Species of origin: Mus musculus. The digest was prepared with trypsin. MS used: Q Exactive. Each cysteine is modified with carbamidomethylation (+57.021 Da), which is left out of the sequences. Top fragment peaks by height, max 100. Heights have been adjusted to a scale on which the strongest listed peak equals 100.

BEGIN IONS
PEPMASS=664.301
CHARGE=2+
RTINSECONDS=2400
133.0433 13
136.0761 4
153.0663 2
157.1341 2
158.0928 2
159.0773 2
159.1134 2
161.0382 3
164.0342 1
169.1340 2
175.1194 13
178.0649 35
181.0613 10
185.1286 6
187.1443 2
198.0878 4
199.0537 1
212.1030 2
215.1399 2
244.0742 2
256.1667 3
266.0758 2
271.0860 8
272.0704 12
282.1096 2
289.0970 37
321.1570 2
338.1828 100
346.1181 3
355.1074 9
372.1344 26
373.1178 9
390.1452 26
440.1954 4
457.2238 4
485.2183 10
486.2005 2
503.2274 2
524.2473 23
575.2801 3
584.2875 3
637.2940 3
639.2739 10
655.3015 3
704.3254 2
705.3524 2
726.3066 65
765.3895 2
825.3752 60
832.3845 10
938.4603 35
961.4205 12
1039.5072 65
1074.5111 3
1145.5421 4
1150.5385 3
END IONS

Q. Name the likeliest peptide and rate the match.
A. CQTLVSDADYR
ID confidence: very high, 99%

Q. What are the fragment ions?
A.
133.04,a1
136.08,imm(Y)
158.09,y1-NH3
175.12,y1
187.14,internal TL-CO
215.14,internal TL
271.09,b2-H2O
272.07,b2-NH3
289.10,b2
321.16,y2-NH3
338.18,y2
372.13,b3-H2O
373.12,b3-NH3
390.15,b3
485.22,b4-H2O
486.20,b4-NH3
503.23,b4
524.25,y4
575.28,y10-H2O²⁺
584.29,y10²⁺
639.27,y5
655.30,precursor-H2O²⁺
726.31,y6
825.38,y7
938.46,y8
1039.51,y9
1150.54,y10-NH3